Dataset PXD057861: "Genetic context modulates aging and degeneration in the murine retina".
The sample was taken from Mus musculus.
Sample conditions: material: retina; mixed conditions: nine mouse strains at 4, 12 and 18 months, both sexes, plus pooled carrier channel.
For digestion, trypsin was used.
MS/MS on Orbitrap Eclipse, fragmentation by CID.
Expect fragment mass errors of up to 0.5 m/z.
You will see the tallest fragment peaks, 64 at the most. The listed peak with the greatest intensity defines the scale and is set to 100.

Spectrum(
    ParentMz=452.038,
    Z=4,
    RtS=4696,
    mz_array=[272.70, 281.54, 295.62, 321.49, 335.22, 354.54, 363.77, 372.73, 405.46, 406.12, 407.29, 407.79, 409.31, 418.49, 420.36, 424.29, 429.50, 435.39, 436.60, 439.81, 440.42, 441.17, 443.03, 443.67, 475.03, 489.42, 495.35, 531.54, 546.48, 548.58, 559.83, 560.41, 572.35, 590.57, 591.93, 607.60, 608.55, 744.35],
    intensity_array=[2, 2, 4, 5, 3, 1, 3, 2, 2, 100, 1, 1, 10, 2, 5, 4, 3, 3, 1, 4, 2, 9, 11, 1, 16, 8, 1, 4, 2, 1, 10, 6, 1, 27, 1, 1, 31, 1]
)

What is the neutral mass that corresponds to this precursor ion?
M = (m/z − 1.00728) × 4 = 1804.123 Da.

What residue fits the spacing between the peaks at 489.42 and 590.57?
The gap is 101.15, which matches threonine (T), residue mass 101.05.

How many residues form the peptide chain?
Residue count: 11.

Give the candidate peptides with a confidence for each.
[+304.2071]-LATPGLMIRPK[+304.2071] (prob. 0.99)

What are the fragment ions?
y8³⁺ (406.12), y4²⁺ (409.31), b6²⁺ (429.50), y5²⁺ (475.03), b2 (489.42), y7²⁺ (559.83), b3 (590.57), y8²⁺ (608.55)